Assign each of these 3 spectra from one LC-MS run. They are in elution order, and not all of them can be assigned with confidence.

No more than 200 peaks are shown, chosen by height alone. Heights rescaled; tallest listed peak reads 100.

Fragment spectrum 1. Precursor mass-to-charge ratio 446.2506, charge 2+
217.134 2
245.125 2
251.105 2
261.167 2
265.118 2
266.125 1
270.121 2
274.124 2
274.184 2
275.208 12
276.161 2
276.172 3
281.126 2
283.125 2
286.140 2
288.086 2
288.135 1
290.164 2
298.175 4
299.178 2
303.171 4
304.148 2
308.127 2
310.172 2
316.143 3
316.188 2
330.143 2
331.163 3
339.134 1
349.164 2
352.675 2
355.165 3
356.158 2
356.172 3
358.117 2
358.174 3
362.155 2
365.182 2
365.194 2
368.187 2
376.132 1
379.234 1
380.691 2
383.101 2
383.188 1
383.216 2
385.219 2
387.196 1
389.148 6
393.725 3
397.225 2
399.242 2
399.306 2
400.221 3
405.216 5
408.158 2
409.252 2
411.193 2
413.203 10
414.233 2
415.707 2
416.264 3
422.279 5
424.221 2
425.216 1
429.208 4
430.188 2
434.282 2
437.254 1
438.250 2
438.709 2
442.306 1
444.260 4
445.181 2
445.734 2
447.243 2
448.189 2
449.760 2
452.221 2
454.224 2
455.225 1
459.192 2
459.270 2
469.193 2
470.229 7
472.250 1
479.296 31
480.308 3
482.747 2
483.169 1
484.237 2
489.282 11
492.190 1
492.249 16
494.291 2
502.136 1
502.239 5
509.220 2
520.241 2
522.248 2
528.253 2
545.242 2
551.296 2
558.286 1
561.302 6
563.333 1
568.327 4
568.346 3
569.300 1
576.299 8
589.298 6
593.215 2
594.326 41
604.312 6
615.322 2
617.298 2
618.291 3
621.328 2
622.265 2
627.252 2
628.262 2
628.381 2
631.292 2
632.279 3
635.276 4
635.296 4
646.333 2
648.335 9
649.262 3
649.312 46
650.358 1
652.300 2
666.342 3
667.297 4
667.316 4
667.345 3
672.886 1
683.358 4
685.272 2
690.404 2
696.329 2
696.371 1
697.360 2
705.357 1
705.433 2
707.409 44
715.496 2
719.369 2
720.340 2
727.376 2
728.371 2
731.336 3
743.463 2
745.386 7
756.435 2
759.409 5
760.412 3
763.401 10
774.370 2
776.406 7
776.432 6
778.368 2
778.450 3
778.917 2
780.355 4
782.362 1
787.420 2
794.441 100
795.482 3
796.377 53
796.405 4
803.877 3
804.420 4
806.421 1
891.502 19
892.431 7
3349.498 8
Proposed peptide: not identified

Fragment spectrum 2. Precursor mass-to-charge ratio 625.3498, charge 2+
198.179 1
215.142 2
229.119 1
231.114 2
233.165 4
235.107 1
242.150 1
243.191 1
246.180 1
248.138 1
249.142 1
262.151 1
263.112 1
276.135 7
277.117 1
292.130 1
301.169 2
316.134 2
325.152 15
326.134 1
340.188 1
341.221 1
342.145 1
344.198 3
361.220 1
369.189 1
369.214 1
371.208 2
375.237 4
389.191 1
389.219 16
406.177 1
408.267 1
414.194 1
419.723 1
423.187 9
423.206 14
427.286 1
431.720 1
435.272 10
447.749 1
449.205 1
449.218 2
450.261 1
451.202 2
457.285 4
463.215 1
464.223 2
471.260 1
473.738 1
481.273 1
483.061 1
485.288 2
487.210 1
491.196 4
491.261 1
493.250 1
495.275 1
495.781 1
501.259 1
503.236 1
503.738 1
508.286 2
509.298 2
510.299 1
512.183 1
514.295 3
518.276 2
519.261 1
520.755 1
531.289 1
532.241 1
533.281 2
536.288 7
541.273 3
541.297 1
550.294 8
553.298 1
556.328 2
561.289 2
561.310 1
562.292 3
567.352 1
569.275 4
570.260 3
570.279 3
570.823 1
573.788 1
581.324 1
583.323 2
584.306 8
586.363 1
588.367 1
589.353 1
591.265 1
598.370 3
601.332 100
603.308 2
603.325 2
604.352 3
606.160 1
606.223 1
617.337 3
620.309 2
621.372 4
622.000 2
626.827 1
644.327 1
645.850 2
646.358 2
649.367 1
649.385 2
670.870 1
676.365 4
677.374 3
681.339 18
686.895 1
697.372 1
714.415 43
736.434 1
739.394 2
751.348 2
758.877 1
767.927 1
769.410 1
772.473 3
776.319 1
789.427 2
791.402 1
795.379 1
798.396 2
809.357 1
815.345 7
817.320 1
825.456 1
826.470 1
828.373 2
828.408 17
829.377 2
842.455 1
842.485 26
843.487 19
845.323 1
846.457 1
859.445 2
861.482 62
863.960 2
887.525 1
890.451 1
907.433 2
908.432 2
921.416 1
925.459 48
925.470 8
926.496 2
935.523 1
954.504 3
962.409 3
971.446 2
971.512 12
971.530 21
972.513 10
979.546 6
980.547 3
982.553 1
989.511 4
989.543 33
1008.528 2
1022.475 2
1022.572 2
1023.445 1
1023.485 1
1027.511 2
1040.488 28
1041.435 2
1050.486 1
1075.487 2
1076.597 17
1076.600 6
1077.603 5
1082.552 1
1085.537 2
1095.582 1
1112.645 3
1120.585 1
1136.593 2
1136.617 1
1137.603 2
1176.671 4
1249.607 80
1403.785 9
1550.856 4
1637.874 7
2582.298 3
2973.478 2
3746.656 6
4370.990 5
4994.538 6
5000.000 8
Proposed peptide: IFQFLPELSR (prob. 50%); else IFQFLPEISR (prob. 50%)
Peak identities (best match): a2 (233.165); y2 (262.151); y5^2 (301.169); int. LPE (340.188); a3 (361.220); b3-18 (371.208); y3 (375.237); b3 (389.219); int. FQF (423.206); y8^2 (495.275); y8^2 iso1 (495.781); b4-18 (518.276); b4-17 (519.261); b4 (536.288); y5-18 (583.323); y5-17 (584.306); y5 (601.332); a5 (621.372); b5 (649.367); y6 (714.415); y7 (861.482); b8-17 (971.530); y8 (989.543); y9 (1136.617)

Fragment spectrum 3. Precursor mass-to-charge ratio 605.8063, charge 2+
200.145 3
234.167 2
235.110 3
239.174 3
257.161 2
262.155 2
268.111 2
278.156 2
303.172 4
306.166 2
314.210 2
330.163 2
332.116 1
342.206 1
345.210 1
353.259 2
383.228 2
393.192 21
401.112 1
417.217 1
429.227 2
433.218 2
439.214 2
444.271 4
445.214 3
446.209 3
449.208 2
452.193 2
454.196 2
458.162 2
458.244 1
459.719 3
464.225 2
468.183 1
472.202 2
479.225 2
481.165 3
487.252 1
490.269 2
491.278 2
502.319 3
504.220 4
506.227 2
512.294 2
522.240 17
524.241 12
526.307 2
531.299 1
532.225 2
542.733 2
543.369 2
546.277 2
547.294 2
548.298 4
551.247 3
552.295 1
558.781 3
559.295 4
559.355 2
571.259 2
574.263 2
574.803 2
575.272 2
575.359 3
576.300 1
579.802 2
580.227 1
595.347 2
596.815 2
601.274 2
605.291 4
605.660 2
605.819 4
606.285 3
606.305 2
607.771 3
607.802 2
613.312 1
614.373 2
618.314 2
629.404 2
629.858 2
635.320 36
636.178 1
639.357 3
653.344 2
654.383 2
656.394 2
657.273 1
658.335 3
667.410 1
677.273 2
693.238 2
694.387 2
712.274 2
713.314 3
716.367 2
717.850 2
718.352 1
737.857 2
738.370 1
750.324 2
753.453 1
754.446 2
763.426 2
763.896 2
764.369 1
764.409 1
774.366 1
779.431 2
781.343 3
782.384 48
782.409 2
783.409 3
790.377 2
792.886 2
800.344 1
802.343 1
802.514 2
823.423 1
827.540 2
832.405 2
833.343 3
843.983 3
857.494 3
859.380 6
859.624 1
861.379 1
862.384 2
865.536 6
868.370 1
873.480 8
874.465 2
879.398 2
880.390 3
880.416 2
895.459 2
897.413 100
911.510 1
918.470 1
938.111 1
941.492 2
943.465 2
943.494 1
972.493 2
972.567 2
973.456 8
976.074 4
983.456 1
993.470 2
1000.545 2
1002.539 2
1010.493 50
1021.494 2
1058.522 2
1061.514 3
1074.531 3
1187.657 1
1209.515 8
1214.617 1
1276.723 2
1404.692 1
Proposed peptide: SLLDFIESMR (prob. 90%)
Peak identities: b3 (314.210); int. IES (330.163); y3 (393.192); b4 (429.227); y7^2 (449.208); y4-18 (504.220); y4 (522.240); b5 (576.300); p-18^2 (596.815); y5 (635.320); y6-18 (764.369); y6 (782.384); y7-18 (879.398); y7-17 (880.390); y7 (897.413); y8-17 (993.470); y8 (1010.493)

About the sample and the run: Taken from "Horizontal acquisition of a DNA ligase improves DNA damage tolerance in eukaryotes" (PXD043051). The sample was sourced from Adineta vaga. Experimental condition: material: whole animal soluble protein extract. The digesting enzyme was trypsin. Spectra from timsTOF Pro.